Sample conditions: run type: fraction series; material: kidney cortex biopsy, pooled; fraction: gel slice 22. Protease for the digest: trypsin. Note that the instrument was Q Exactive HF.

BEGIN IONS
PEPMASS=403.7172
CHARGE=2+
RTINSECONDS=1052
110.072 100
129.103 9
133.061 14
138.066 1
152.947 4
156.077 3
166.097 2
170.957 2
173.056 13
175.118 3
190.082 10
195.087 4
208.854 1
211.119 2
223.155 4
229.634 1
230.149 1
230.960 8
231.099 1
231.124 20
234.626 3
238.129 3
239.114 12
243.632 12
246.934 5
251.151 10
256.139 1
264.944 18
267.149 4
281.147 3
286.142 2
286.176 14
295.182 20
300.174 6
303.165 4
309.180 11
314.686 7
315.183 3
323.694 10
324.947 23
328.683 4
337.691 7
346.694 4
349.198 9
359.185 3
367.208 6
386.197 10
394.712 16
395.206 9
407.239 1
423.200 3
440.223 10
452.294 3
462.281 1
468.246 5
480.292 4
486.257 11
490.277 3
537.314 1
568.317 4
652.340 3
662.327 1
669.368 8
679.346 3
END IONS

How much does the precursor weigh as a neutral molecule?
The m/z less the proton mass (1.00728), all multiplied by 2, is 805.420 Da.

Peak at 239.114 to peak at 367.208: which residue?
Observed difference: 128.094. Matching residue: lysine (K). Residue mass: 128.095.

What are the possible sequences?
HTKHLGN
Reliability: 0.99
Not ruled out: none found

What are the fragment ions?
- 133.06: y1
- 190.08: y2
- 303.17: y3
- 440.22: y4
- 568.32: y5
- 669.37: y6
- 239.11: b2
- 367.21: b3
- 309.18: b5(2+)
- 337.69: b6(2+)
- 173.06: y2-17
- 286.14: y3-17
- 423.20: y4-17
- 652.34: y6-17
- 349.20: b3-18
- 486.26: b4-18
- 243.63: b4-18(2+)
- 300.17: b5-18(2+)
- 328.68: b6-18(2+)
- 211.12: a2
- 394.71: prec-18(2+)
- 395.21: prec-17(2+)
- 223.16: int. HL-28
- 230.15: int. TK
- 251.15: int. HL
- 480.29: int. TKHL
- 110.07: imm. H

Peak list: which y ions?
y1, y2, y3, y4, y5 and y6.

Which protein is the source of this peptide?
Acyl-coenzyme A thioesterase 13 (ACOT13, Q9NPJ3), residues 134 to 140.

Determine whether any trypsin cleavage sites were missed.
The chain stayed uncut after K3, which makes 1.